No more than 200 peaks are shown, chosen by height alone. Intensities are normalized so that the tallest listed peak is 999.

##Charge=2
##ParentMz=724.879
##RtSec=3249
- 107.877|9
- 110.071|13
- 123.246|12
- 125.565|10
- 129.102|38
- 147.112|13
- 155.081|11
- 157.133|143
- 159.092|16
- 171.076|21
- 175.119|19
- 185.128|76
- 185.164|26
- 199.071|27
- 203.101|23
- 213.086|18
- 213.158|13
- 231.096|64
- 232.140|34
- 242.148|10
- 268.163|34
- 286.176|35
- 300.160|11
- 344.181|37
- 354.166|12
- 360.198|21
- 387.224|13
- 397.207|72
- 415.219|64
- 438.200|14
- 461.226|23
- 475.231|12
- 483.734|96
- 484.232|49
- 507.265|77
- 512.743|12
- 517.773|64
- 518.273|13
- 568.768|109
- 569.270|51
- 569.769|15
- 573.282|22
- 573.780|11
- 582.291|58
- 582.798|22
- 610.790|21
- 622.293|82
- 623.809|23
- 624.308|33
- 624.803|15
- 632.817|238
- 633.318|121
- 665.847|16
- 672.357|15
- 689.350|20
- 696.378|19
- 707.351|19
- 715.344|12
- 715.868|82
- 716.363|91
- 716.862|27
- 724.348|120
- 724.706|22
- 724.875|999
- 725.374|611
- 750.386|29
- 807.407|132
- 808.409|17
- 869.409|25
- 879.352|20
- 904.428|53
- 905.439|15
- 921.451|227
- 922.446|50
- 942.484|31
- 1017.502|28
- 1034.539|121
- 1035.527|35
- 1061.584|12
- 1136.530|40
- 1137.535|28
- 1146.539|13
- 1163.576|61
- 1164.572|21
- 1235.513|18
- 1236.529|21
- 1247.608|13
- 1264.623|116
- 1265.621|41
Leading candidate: AITELNGKDFQGR - firm
Modifications: none
Monoisotopic mass: 1447.7419 Da
Matched intensity: 80%
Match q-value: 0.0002
Protein match: RNA-binding protein (JAZ07_10870, A0A9E4KDN9)
Position in protein: 58-70
Measured neutral mass: 1447.743 Da
Residues the ladder does not order: none
Annotated peaks: 175.119 y1+, 232.140 y2+, 360.198 y3+, 507.265 y4+, 622.293 y5+, 750.386 y6+, 807.407 y7+, 921.451 y8+, 461.226 y8++, 1034.539 y9+, 517.773 y9++, 1163.576 y10+, 582.291 y10++, 1264.623 y11+, 632.817 y11++, 689.350 y12++, 185.128 b2+, 286.176 b3+, 415.219 b4+, 942.484 b9+, 904.428 y8-NH3+, 1017.502 y9-NH3+, 1146.539 y10-NH3+, 573.282 y10-H2O++, 1247.608 y11-NH3+, 623.809 y11-H2O++, 624.308 y11-NH3++, 268.163 b3-H2O+, 397.207 b4-H2O+, 157.133 a2+, 387.224 a4+, 715.868 parent-H2O++, 716.363 parent-NH3++, 724.875 parent++, 203.101 TE-CO internal, 213.086 TE-H2O internal, 231.096 TE internal, 344.181 ITE internal, 518.273 y9++ iso1, 573.780 y10-H2O++ iso1, 633.318 y11++ iso1, 716.862 parent-NH3++ iso1, 725.374 parent++ iso1, 808.409 y7+ iso1, 905.439 y8-NH3+ iso1, 922.446 y8+ iso1, 1164.572 y10+ iso1, 1265.621 y11+ iso1

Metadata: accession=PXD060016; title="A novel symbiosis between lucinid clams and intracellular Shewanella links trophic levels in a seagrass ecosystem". The protease here was trypsin. Instrument and fragmentation method: Q Exactive HF, HCD.